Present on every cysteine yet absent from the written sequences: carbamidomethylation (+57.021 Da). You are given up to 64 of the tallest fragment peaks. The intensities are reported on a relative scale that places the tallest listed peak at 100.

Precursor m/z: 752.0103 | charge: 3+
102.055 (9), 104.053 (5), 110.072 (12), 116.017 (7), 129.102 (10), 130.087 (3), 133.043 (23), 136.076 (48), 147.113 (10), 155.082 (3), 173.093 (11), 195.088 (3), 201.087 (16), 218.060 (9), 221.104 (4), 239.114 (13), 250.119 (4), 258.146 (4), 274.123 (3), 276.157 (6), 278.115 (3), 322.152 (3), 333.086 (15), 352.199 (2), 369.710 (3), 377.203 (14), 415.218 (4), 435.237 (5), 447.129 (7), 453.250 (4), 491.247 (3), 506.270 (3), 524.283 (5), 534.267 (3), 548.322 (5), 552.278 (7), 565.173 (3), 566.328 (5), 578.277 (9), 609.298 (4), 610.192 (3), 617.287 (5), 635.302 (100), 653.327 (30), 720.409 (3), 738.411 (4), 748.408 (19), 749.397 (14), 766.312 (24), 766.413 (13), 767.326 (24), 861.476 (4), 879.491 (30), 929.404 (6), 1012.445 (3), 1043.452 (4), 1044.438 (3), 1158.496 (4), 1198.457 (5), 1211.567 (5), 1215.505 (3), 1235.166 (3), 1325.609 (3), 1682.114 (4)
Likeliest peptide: AEITHTIICGDNYMGSNTEK, probability 0.99
PTMs: only the fixed ones
Theoretical neutral mass: 2253.0042 Da
Share of listed intensity explained: 80%
Cleavages seen: 16 of 19
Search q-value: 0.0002
Peak labels: 635.302 y(6), 136.076 Imm-Y, 653.327 b(6), 879.491 b(8), 133.043 Imm-C(cam), 748.408 b(7)-18, 201.087 b(2), 333.086 int(CGD), 377.203 y(3), 239.114 int(TH), 766.413 b(7), 110.072 Imm-H, 173.093 a(2), 147.113 y(1), 129.102 y(1)-18, 578.277 y(5), 218.060 int(CG), 102.055 Imm-E, 552.278 b(5), 447.129 int(CGDN), 276.157 y(2), 929.404 y(8), 1211.567 b(11), 617.287 y(6)-18, 104.053 Imm-M, 524.283 a(5), 1198.457 y(11)-17, 221.104 int(TH-18), 738.411 a(7), 258.146 y(2)-18, 250.119 int(NY-28), 861.476 b(8)-18, 1043.452 y(9), 1158.496 y(10), 415.218 b(4), 491.247 y(4), 1215.505 y(11), 1325.609 b(12), 534.267 b(5)-18, 274.123 int(IC), 130.087 y(1)-17, 278.115 int(NY), 352.199 int(ITH)

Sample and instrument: Recorded for this sample: organism: Treponema pedis; material: cell pellet. Enzyme used for proteolysis: trypsin. Data acquired on Q Exactive.